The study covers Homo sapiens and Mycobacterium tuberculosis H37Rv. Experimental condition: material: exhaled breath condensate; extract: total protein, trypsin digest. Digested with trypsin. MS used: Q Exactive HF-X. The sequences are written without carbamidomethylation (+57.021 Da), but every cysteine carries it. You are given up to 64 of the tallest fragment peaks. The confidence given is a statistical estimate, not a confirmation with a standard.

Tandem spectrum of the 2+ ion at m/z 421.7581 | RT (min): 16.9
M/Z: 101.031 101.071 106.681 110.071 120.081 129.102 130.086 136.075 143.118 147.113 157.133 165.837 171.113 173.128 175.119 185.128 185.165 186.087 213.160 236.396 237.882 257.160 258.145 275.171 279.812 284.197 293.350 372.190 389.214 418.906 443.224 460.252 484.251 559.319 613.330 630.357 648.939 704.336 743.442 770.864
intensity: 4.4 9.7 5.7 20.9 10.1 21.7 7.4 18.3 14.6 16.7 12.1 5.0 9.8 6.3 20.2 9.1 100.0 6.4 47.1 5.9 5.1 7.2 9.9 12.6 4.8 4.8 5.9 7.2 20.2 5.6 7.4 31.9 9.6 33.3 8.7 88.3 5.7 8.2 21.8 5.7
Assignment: VLAVANQK
How sure: 99%
Formula: C37H67N11O11; Precursor mass error: -0.6 ppm; Share of listed intensity explained: 77%; Bonds covered: 7 of 7; Protein match: Possible SOJ/para-related protein (Rv3213c, O05853); Organism: Mycobacterium tuberculosis; Neutral mass: 841.502 Da
Ions assigned: y1 (147.11), y2 (275.17), y3 (389.21), y4 (460.25), y5 (559.32), y6 (630.36), y7 (743.44), b2 (213.16), b3 (284.20), y1-H2O (129.10), y1-NH3 (130.09), y2-H2O (257.16), y2-NH3 (258.15), y3-NH3 (372.19), y4-NH3 (443.22), y6-NH3 (613.33), a2 (185.17), internal-AV-CO (143.12), internal-LA-CO (157.13), internal-AV (171.11), internal-LA (185.13), internal-AN (186.09), imm Q (101.07)